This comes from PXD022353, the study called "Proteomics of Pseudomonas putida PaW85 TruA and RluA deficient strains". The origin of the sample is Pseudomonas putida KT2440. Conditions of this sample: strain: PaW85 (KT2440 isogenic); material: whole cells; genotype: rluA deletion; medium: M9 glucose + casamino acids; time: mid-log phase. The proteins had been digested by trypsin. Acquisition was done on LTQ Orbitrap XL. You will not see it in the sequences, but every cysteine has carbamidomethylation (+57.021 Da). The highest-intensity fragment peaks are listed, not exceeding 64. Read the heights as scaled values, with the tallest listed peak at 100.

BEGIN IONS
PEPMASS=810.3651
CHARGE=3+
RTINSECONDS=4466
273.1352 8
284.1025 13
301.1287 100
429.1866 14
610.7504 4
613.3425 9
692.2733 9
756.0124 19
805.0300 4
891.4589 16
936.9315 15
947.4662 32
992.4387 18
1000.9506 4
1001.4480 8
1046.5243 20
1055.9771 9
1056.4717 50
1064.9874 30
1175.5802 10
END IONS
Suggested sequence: YHQQADSSAEHEVGNYSHLTR - 0.90
Modifications: none
Molecular formula: C102H149N33O37
Mass error: -2.4 ppm
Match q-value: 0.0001
From protein: AMP nucleosidase (PP_1631, Q88ME2)
Position in protein: 307-327
Protein's organism: Pseudomonas putida
Residues the ladder does not order: A5-H11, G14-Y16, S17-R21
Fragment ions:
613.3425 → y5
947.4662 → y8
1046.5243 → y9
1175.5802 → y10
936.9315 → y17^2
1000.9506 → y18^2
1064.9874 → y19^2
756.0124 → y20^3
301.1287 → b2
429.1866 → b3
692.2733 → b12^2
992.4387 → y18-17^2
1055.9771 → y19-18^2
1056.4717 → y19-17^2
273.1352 → a2
1001.4480 → y18^2+i